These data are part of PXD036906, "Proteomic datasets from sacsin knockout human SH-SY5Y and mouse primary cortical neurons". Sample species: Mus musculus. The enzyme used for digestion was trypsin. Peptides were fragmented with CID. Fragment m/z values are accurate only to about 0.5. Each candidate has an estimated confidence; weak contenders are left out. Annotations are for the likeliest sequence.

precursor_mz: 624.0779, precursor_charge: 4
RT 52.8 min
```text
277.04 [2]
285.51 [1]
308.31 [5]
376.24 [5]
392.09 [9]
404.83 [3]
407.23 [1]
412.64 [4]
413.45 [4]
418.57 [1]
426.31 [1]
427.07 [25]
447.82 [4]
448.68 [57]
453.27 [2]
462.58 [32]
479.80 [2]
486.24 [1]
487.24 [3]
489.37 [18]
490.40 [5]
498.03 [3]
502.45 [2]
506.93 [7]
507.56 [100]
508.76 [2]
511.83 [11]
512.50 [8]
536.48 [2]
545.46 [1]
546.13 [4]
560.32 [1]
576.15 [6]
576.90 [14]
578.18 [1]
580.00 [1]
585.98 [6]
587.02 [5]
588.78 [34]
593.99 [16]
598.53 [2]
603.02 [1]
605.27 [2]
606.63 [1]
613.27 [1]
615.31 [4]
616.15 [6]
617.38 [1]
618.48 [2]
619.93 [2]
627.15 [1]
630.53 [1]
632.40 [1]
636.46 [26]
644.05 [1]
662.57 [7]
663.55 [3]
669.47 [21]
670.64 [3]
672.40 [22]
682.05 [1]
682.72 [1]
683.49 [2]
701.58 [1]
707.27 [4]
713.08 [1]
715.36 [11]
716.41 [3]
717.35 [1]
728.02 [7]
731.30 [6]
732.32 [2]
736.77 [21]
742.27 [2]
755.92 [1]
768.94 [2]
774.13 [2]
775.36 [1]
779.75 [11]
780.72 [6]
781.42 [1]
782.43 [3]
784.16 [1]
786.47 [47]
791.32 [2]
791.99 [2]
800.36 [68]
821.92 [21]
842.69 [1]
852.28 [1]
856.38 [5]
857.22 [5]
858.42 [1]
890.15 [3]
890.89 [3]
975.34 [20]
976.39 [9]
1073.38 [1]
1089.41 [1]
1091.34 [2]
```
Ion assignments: 376.24 (y1 +K[TMT6plex]); 489.37 (y2 +L); 588.78 (y3 +V); 782.43 (y4 +H[Carbamidomethyl]); 392.09 (y4++); 585.98 (y7++ +C[Carbamidomethyl]DI); 736.77 (y10++ +EGD); 821.92 (y12++ +AV); 890.15 (y13++ +H); 593.99 (y13+++); 715.36 (b4); 427.07 (b5++ +H); 462.58 (b6++ +A); 511.83 (b7++ +V); 662.57 (b10++ +EGD); 800.36 (b12++ +C[Carbamidomethyl]D); 856.38 (b13++ +I); 448.68 (y9+++ or y5++); 636.46 (y14+++ or b14+++); 490.40 (y2 M+1); 716.41 (b4 M+1)
Candidates:
#1 [TMT6plex]-QQTQHAVEGDC[Carbamidomethyl]DIH[Carbamidomethyl]VLK[TMT6plex] 0.75
Observed mass: 2492.282 Da